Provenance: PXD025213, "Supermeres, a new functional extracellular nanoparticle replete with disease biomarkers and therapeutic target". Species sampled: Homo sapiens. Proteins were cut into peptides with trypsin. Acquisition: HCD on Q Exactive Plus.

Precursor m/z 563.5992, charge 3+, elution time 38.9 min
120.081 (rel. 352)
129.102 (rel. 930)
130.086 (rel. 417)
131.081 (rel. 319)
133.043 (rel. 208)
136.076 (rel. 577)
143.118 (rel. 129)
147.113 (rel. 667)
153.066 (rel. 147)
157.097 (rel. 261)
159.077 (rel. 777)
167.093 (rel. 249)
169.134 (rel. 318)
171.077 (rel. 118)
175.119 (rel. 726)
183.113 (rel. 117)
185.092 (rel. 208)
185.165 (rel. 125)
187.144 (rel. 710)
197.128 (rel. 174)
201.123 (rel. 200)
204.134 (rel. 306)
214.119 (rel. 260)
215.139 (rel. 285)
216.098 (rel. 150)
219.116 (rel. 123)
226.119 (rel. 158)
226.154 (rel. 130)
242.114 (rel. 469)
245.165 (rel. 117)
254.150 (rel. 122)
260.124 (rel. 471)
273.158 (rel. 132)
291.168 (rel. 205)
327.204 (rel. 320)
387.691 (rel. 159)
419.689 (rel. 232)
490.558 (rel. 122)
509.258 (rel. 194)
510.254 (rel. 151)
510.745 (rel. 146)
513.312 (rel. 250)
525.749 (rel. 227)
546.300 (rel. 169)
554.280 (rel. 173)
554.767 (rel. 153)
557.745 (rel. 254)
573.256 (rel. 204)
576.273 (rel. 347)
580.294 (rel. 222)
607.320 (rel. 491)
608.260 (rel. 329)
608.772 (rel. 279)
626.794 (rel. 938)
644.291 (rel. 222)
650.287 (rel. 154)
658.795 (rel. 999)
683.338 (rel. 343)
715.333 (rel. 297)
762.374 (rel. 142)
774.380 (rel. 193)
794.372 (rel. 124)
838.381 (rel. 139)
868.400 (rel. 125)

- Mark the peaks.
  y(1) = 175.119, y(4) = 573.256, y(5) = 644.291, y(6) = 838.381, y(6)²⁺ = 419.689, y(8)²⁺ = 557.745, y(9)²⁺ = 608.260, y(10)²⁺ = 658.795, y(11)²⁺ = 715.333, y(13)²⁺ = 794.372, b(2) = 159.077, b(3) = 260.124, y(2)-NH3²⁺ = 153.066, y(4)-CH4SO = 509.258, y(5)-CH4SO = 580.294, y(6)-CH4SO = 774.380, y(6)-CH4SO²⁺ = 387.691, y(8)-CH4SO²⁺ = 525.749, y(9)-CH4SO²⁺ = 576.273, y(10)-CH4SO²⁺ = 626.794, y(10)-NH3²⁺ = 650.287, y(11)-CH4SO²⁺ = 683.338, y(13)-CH4SO²⁺ = 762.374, b(3)-H2O = 242.114, a(2) = 131.081, imm. F = 120.081

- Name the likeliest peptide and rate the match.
  - TGTITTFEH(cam)AHNM(ox)R, probability 90%